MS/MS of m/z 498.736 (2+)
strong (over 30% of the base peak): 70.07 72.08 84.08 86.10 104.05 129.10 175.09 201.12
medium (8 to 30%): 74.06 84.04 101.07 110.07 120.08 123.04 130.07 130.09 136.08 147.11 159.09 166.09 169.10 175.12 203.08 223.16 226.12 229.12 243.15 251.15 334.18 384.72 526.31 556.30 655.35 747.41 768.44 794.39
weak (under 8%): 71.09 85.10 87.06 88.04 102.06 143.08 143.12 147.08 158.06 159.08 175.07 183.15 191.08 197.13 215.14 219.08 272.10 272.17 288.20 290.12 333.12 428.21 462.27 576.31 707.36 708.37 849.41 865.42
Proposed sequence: MASMNKPAF 95%
Modified residues: none
Chemical formula: C43H69N11O12S2
Share of listed intensity explained: 31%
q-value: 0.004
Neutral mass: 995.457 Da
Cleavage: one end was not made by the enzyme
Stretches of unproven order: P7-A8
Annotated peaks: [(104.05, "imm M"), (175.09, "a(2)"), (70.07, "imm P"), (84.08, "imm K-NH3"), (120.08, "imm F"), (203.08, "b(2)"), (334.18, "y(3)"), (794.39, "y(7)"), (166.09, "y(1)"), (87.06, "imm N"), (290.12, "b(3)"), (576.31, "y(5)"), (707.36, "y(6)"), (865.42, "y(8)"), (333.12, "int. SMN"), (462.27, "y(4)"), (272.10, "b(3)-H2O")]

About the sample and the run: Species listed for the study: Homo sapiens and Mus musculus. Digestion was done with trypsin. Instrument | Q Exactive.